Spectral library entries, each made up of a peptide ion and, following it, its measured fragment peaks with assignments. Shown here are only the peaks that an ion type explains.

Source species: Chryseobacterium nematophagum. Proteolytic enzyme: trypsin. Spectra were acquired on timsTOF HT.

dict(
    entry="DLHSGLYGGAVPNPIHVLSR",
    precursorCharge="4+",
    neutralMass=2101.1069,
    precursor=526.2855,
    Mz=[278.116, 282.119, 306.189, 348.169, 362.729, 366.178, 375.236, 435.195, 447.269, 453.211, 474.301, 492.221, 510.232, 516.798, 566.333, 594.332, 595.317, 605.309, 611.363, 623.313, 724.442, 758.385, 786.379, 804.467, 821.502, 872.428, 900.424, 918.512, 935.543, 943.466, 971.454, 1015.564, 1032.594, 1033.605],
    i=[5, 9, 5, 6, 6, 19, 9, 5, 6, 11, 43, 23, 51, 21, 4, 8, 29, 6, 95, 69, 24, 9, 16, 7, 100, 15, 51, 11, 44, 14, 28, 14, 45, 55],
    label=["internal-YGG", "internal-HSG", "y5^2+", "b3-18", "y6^2+", "b3", "y3", "b4-18", "internal-PIHV", "b4", "y4", "b5-18", "b5", "y9^2+", "y10^2+", "y5-17", "a6", "b6-18", "y5", "b6", "y6", "a7", "b7", "y7-17", "y7", "a9", "b9", "y8-17", "y8", "a10", "b10", "y9-17", "y9", "y9 isotope"]
)
Confidence in the match: 0.99

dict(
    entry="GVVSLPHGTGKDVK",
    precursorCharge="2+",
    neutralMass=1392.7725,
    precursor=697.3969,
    Mz=[246.183, 256.165, 325.187, 343.194, 361.210, 428.290, 438.271, 456.281, 489.293, 546.328, 547.327, 569.814, 578.308, 610.344, 619.345, 624.345, 686.388, 690.397, 704.395, 841.454, 905.485, 920.494, 938.506, 1051.599, 1130.586, 1138.627, 1148.610, 1237.702, 1247.673, 1393.783],
    i=[1, 1, 7, 6, 1, 5, 5, 1, 1, 5, 3, 3, 3, 2, 6, 2, 1, 4, 13, 14, 1, 9, 72, 5, 1, 8, 11, 6, 1, 100],
    label=["y2", "b3", "b4-18", "b4", "y3", "a5", "b5-18", "b5", "y4", "y5", "y5 isotope", "y11^2+", "internal-PHGTGK", "y12-18^2+", "y12^2+", "b13^2+", "y7-18", "b7", "y7", "y8", "b10", "y9-18", "y9", "y10", "b12-18", "y11", "b12", "y12", "b13", "precursor"]
)
Confidence in the match: 0.99